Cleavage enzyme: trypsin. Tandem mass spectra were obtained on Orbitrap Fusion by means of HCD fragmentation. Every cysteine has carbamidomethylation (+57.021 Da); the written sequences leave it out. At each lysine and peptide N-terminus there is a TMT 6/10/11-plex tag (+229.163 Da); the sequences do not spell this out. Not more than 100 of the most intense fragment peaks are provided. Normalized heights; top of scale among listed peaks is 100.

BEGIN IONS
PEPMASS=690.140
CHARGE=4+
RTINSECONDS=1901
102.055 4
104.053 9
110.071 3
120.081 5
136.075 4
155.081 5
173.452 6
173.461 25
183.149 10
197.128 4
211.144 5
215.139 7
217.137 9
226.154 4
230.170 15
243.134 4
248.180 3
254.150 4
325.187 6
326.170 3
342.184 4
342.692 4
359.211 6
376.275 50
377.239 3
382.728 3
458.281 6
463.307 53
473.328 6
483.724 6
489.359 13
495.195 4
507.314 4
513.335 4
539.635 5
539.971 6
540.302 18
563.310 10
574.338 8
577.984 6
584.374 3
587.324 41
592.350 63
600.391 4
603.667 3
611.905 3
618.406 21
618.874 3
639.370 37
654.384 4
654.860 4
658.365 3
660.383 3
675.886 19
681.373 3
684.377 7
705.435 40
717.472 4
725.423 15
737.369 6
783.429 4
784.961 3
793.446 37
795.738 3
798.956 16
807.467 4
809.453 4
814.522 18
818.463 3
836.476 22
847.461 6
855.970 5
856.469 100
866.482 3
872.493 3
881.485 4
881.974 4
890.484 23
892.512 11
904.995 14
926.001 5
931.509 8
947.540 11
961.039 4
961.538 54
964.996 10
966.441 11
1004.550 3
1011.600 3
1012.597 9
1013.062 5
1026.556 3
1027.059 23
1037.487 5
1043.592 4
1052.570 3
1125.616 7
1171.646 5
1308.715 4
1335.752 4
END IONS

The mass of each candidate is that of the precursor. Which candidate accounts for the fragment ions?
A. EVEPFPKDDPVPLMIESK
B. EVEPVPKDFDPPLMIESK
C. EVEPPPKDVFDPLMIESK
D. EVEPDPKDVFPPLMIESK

Which one? C, EVEPPPKDVFDPLMIESK. Matches (b and y ions) = 13 for A, 13 for B, 18 for C and 13 for D.

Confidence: confident
Peak assignments:
* 856.469 = b11^2
* 592.350 = y3
* 961.538 = b13^2
* 463.307 = y2
* 376.275 = y1
* 587.324 = b3
* 705.435 = y4
* 1027.059 = b14^2
* 836.476 = y5
* 675.886 = b8^2
* 798.956 = b10^2
* 725.423 = b9^2
* 230.170 = cleaved tag
* 904.995 = b12^2
* 183.149 = int PL-CO
* 104.053 = M immonium
* 574.338 = y3-H2O
* 931.509 = int PKDVFD
* 684.377 = b4
* 215.139 = int IE-CO
* 847.461 = b11-H2O^2
* 458.281 = b2
* 359.211 = b1
* 120.081 = F immonium
* 211.144 = int PL
* 1308.715 = y9
* 342.184 = int PLM
* 654.860 = y9^2
* 243.134 = int IE
* 102.055 = E immonium
* 326.170 = int VEP
* 818.463 = y5-H2O